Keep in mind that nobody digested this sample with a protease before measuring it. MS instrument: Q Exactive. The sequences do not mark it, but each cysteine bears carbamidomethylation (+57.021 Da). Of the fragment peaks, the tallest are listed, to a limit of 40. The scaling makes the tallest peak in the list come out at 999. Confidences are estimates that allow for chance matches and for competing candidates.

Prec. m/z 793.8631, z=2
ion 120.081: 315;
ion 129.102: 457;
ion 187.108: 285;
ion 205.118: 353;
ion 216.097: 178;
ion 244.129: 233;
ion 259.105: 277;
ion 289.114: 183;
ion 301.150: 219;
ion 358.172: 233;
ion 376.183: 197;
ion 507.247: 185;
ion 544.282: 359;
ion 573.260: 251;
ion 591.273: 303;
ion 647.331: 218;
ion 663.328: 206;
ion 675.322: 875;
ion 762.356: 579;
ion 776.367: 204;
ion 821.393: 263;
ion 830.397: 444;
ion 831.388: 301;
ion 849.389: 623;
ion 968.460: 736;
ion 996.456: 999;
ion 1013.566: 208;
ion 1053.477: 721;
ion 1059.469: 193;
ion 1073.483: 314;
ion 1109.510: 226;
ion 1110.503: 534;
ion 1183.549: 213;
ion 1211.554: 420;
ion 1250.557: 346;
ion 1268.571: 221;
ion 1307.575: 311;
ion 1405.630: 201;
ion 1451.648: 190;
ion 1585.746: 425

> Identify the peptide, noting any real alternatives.
#1 RQTSAMSSFGGTGGGSV, 0.99

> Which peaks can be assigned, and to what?
120.081: F immonium
187.108: y_2-H2O
205.118: y_2
216.097: internal-GGT
244.129: y_3-H2O
259.105: internal-GGGS
301.150: y_4-H2O
358.172: y_5-H2O
376.183: y_5
544.282: b_5
573.260: y_8-H2O
591.273: y_8
647.331: a_6
675.322: b_6
762.356: b_7
821.393: a_8
849.389: b_8
968.460: a_9
996.456: b_9
1053.477: b_10
1110.503: b_11
1183.549: a_12
1211.554: b_12
1250.557: b_13-H2O
1268.571: b_13
1307.575: b_14-H2O
1451.648: b_16-H2O

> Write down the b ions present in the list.
b5, b6, b7, b8, b9, b10, b11, b12 and b13.

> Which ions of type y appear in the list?
y2, y5 and y8.

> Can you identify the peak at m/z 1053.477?
m/z 1053.477 is identified as b_10, representing the first 10 residues (RQTSAMSSFG), charge 1+.

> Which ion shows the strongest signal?
m/z 996.456 = b_9; the first 9 residues (RQTSAMSSF), charge 1+.